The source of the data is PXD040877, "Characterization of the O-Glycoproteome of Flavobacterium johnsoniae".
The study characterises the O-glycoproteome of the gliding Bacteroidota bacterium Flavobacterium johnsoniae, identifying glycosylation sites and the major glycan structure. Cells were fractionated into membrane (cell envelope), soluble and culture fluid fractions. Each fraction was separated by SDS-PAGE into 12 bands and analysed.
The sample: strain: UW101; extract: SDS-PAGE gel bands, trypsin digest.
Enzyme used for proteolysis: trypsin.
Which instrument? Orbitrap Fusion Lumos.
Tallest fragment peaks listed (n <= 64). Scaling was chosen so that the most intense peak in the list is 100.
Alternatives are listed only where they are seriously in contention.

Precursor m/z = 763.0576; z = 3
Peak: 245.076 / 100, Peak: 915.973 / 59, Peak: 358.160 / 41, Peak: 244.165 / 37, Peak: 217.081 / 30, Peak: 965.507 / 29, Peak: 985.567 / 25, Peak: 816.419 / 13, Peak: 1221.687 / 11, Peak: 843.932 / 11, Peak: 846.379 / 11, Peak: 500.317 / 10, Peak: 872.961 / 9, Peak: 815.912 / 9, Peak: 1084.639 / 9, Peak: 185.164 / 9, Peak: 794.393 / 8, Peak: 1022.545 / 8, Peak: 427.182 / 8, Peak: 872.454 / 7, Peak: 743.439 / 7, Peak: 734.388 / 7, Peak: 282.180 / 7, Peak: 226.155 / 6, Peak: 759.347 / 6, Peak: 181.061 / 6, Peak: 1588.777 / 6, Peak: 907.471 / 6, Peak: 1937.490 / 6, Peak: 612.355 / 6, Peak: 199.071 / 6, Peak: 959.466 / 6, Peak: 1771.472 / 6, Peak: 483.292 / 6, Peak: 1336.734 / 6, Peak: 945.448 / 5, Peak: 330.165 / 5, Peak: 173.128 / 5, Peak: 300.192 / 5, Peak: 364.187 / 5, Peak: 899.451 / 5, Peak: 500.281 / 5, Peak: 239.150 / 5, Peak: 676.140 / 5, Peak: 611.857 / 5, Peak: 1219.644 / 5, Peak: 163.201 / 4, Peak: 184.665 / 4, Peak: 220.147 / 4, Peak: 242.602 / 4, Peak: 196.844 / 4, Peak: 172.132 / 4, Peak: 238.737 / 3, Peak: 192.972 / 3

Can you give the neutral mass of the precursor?
2286.151 Da, obtained as 3 × (m/z − 1.00728).

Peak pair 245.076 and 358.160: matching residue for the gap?
Gap: 113.084 | Match: leucine or isoleucine (L/I) | Residue mass: 113.084

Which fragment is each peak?
245.08 [b2], 915.97 [y15++], 358.16 [b3], 244.17 [y2], 217.08 [a2], 965.51 [y16++], 985.57 [y8], 816.42 [y13++ isotope], 1221.69 [y10], 500.32 [y4], 872.96 [y14++ isotope], 815.91 [y13++], 1084.64 [y9], 872.45 [y14++], 743.44 [y6], 734.39 [y12++], 282.18 [int(IVS-H2O)], 226.16 [y2-H2O], 907.47 [y15-NH3++], 483.29 [y4-NH3], 1336.73 [y11], 330.17 [a3], 300.19 [int(IVS)], 364.19 [int(SLY)], 500.28 [int(KDQK)]

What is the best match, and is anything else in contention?
DEIVSLYMDHVLEKDQKPK
Estimated probability: 0.99

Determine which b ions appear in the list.
b2 and b3.